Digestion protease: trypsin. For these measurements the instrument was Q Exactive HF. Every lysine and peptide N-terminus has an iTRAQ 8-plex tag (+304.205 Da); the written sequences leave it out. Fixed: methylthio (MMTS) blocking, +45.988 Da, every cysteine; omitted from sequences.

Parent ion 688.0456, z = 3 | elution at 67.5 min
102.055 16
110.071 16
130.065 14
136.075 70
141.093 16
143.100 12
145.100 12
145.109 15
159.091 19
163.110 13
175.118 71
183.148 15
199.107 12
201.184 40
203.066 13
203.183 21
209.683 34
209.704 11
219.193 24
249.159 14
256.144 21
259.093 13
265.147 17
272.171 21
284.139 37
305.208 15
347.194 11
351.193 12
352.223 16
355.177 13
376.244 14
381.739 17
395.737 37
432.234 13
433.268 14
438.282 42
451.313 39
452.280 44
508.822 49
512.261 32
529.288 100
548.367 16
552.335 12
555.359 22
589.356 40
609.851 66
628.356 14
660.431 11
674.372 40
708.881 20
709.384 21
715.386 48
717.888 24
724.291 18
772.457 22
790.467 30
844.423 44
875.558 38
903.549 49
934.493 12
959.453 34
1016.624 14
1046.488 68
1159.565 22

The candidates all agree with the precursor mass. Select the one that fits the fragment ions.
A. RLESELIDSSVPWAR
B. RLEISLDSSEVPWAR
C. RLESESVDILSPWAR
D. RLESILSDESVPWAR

D; RLESILSDESVPWAR. Matched ions (b and y): 11 for A, 15 for B, 7 for C and 20 for D.

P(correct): 99%
Fragment annotation:
- y4, 529.288
- y1, 175.118
- y9, 1046.488
- b8++, 609.851
- b5, 903.549
- b6++, 508.822
- y6, 715.386
- b5++, 452.280
- y7, 844.423
- b9++, 674.372
- a5, 875.558
- internal PW, 284.139
- b4++, 395.737
- y8, 959.453
- y4-NH3, 512.261
- b4, 790.467
- b10++, 717.888
- b4-H2O, 772.457
- y10, 1159.565
- internal PW-CO, 256.144
- b10-H2O++ isotope, 709.384
- b10-H2O++, 708.881
- imm. W, 159.091
- y4++, 265.147
- b3++, 352.223
- imm. E, 102.055
- y5, 628.356
- internal SD, 203.066
- y3, 432.234
- internal PWA, 355.177
- b7++, 552.335